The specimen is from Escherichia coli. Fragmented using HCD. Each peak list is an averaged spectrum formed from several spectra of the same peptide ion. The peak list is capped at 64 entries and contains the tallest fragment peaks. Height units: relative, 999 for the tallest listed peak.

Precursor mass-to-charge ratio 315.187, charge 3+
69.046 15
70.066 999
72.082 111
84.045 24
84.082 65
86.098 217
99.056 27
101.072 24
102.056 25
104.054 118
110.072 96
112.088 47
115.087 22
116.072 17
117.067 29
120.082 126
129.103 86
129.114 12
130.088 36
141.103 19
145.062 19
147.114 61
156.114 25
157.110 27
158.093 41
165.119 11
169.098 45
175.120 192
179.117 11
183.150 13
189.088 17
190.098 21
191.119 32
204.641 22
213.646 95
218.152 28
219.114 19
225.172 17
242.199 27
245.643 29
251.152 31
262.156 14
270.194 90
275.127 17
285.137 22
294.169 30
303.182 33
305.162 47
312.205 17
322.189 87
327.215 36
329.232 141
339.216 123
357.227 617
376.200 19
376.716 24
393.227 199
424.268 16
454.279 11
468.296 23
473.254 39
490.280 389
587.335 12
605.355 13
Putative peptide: RLSPPAFR
Match probability: 0.99
Calculated mass: 942.5399 Da
Intensity explained: 74%
Source protein: Phosphate acetyltransferase (pta, P0A9M8)
Protein's organism: Escherichia coli
Matched peaks:
175.120	y1
322.189	y2
393.227	y3
490.280	y4
245.643	y4(2+)
587.335	y5
294.169	y5(2+)
270.194	b2
357.227	b3
179.117	b3(2+)
454.279	b4
157.110	y1-H2O
158.093	y1-NH3
305.162	y2-NH3
376.200	y3-NH3
473.254	y4-NH3
339.216	b3-H2O
129.114	a1
242.199	a2
329.232	a3
141.103	int PA-CO
169.098	int PA
191.119	int AF-CO
219.114	int AF
70.066	imm P
86.098	imm L/I
112.088	imm R-NH3
120.082	imm F